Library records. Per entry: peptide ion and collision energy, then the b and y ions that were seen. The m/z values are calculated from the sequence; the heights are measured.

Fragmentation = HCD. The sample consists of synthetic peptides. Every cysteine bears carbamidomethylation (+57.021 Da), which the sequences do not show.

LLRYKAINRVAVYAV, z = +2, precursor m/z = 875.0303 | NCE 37
189.123 (0.381) (y2)
227.175 (0.462) (b2)
383.277 (0.528) (b3)
564.854 (0.256) (b9(2+))
649.906 (0.260) (b11(2+))
761.946 (0.445) (y13(2+))
780.972 (0.334) (b13(2+))
816.491 (0.371) (b14(2+))
818.488 (0.392) (y14(2+))
1004.589 (0.316) (y9)
1075.626 (0.770) (y10)
1203.721 (0.513) (y11)
1366.784 (1.000) (y12)

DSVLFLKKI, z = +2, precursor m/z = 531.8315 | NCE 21
132.102 (0.302) (y1)
203.066 (0.285) (b2)
260.197 (0.565) (y2)
302.135 (0.695) (b3)
381.268 (0.160) (y6(2+))
388.292 (0.266) (y3)
415.219 (0.494) (b4)
430.802 (0.667) (y7(2+))
466.284 (0.433) (b8(2+))
474.318 (1.000) (y8(2+))
501.376 (0.347) (y4)
562.287 (0.300) (b5)
648.444 (0.842) (y5)
675.371 (0.281) (b6)
761.528 (0.763) (y6)
803.466 (0.081) (b7)
860.597 (0.103) (y7)
931.561 (0.231) (b8)

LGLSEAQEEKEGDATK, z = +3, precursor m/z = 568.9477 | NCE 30
147.113 (0.075) (y1)
171.113 (0.191) (b2)
248.160 (0.057) (y2)
284.197 (0.049) (b3)
319.198 (0.099) (y3)
371.229 (0.017) (b4)
374.695 (0.009) (y7(2+))
434.225 (0.012) (y4)
439.217 (0.014) (y8(2+))
491.246 (0.061) (y5)
503.738 (0.016) (y9(2+))
567.767 (0.053) (y10(2+))
603.286 (0.239) (y11(2+))
620.289 (0.054) (y6)
667.807 (0.235) (y12(2+))
693.823 (0.018) (b13(2+))
711.323 (1.000) (y13(2+))
748.384 (0.053) (y7)
767.865 (0.322) (y14(2+))
796.376 (0.971) (y15(2+))
877.426 (0.056) (y8)
1006.469 (0.062) (y9)
1134.527 (0.028) (y10)
1205.564 (0.032) (y11)
1421.639 (0.011) (y13)

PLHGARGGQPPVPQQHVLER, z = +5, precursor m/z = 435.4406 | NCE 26
175.119 (0.020) (y1)
211.144 (0.008) (b2)
258.661 (0.002) (y4(2+))
292.160 (0.047) (b9(3+))
304.162 (0.010) (y2)
324.510 (0.020) (b10(3+))
327.190 (0.005) (y5(2+))
336.186 (0.065) (y8(3+))
348.203 (0.009) (b3)
356.861 (0.006) (b11(3+))
373.706 (0.008) (b8(2+))
417.246 (0.038) (y3)
433.910 (0.048) (y11(3+))
437.736 (1.000) (b9(2+))
455.249 (0.018) (y7(2+))
486.262 (0.166) (b10(2+))
503.775 (0.679) (y8(2+))
516.314 (0.035) (y4)
534.789 (0.019) (b11(2+))
553.309 (0.027) (y9(2+))
584.323 (0.014) (b12(2+))
601.836 (0.018) (y10(2+))
650.362 (0.003) (y11(2+))
653.373 (0.051) (y5)
746.406 (0.003) (b8)
781.432 (0.085) (y6)
874.464 (0.019) (b9)
909.490 (0.021) (y7)
1006.543 (0.017) (y8)